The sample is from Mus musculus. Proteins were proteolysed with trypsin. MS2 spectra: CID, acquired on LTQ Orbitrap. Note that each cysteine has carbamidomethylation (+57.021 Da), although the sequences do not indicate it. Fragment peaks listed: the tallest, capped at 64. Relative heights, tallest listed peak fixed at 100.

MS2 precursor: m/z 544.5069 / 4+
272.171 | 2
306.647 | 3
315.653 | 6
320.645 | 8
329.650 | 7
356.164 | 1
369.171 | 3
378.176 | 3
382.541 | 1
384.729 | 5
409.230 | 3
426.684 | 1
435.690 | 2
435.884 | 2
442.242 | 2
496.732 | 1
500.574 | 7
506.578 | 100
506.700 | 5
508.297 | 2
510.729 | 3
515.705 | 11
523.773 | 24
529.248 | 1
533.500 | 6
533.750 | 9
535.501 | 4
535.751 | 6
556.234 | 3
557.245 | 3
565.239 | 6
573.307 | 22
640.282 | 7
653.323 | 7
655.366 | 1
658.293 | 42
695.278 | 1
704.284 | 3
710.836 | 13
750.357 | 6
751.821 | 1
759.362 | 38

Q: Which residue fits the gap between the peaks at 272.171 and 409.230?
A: Observed difference: 137.059. Matching residue: histidine (H). Residue mass: 137.059.

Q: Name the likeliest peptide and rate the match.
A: ANHSFTPN[+0.9840]CVYDLFVHPR (99%)

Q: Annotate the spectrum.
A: y2 +PR at 272.171, y3 +H at 409.230, y4 +V at 508.297, y5 +F at 655.366, y6(2+) +L at 384.729, y7(2+) +D at 442.242, y8(2+) +Y at 523.773, y9(2+) +V at 573.307, y9(3+) at 382.541, y10(2+) +C at 653.323, y10(3+) at 435.884, y11(2+) +N[+0.9840] at 710.836, y12(2+) +P at 759.362, y12(3+) at 506.578, b5 at 557.245, b6 +T at 658.293, b6(2+) at 329.650, b7(2+) +P at 378.176, b8(2+) +N[+0.9840] at 435.690, b9(2+) +C at 515.705, b10(2+) +V at 565.239, b12(2+) +YD at 704.284, y12-18(2+) at 750.357, b6-18 at 640.282, b6-18(2+) at 320.645, b7-18(2+) at 369.171, b8-18(2+) at 426.684, b9-18(2+) at 506.700, b10-18(2+) at 556.234, b12-18(2+) at 695.278, b13-18(2+) at 751.821, a5 at 529.248

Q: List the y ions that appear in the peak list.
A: y2, y3, y4, y5, y6, y7, y8, y9, y10, y11 and y12.

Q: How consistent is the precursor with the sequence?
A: A theoretical m/z of 544.5074 puts the error at -0.9 ppm.